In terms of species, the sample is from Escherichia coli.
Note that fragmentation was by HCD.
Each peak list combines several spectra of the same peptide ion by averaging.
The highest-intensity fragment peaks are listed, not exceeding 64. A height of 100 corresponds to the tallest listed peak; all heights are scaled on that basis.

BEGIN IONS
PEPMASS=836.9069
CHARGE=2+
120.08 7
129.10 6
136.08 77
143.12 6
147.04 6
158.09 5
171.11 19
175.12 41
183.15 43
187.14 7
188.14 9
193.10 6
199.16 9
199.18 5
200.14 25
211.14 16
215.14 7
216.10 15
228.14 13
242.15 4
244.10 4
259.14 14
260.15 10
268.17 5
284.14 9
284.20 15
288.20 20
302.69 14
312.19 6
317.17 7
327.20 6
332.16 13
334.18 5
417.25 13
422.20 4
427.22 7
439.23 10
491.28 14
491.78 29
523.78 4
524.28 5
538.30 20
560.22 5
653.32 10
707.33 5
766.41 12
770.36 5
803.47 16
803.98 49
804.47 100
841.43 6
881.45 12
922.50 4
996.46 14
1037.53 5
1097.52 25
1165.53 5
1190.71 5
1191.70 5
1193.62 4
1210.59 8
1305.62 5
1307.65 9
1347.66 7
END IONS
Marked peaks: 175.12: y1 +R, 439.23: y3 +YT, 538.30: y4 +V, 653.32: y5 +D, 766.41: y6 +L, 881.45: y7 +D, 996.46: y8 +D, 1097.52: y9 +T, 1210.59: y10 +I, 1307.65: y11 +P, 171.11: b2 +LG, 158.09: y1-NH3, 259.14: y2-NH3, 422.20: y3-NH3, 143.12: a2, 312.19: internal-PIT, 427.22: internal-PITD, 136.08: imm(Y)
Interpretation: LGY[Dioxidation]PITDDLDVYTR
P(correct): 99%
Mods: dioxidation on Y3